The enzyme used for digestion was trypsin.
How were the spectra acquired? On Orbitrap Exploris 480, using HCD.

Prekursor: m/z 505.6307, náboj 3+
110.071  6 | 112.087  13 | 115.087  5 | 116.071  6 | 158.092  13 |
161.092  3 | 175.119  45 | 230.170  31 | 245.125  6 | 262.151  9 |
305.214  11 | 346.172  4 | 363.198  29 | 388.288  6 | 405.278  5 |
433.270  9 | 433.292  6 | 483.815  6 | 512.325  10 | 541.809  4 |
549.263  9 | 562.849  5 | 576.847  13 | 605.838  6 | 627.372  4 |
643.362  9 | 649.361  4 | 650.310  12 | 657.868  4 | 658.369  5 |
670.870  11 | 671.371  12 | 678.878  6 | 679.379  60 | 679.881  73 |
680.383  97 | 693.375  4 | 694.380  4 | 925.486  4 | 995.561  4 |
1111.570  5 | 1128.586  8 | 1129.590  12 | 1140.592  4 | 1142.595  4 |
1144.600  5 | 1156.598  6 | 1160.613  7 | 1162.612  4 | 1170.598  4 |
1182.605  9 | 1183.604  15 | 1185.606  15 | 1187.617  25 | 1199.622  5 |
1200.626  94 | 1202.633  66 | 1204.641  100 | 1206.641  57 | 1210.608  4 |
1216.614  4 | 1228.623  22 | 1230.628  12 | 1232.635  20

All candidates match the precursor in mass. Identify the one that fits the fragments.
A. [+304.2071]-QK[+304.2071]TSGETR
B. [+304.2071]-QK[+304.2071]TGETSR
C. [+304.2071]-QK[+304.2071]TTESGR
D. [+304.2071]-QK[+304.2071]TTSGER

B, namely [+304.2071]-QK[+304.2071]TGETSR.

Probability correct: 99%
Assigned peaks: y1 at 175.119, y2 at 262.151, y3 at 363.198, y5 at 549.263, y6 at 650.310, y7²⁺ at 541.809, b1 at 433.270, b2²⁺ at 433.292, b3²⁺ at 483.815, b4²⁺ at 512.325, b5²⁺ at 576.847, b6²⁺ at 627.372, y1-NH3 at 158.092, y2-NH3 at 245.125, y3-NH3 at 346.172, a1 at 405.278, imm. R-NH3 at 112.087, intact tag at 305.214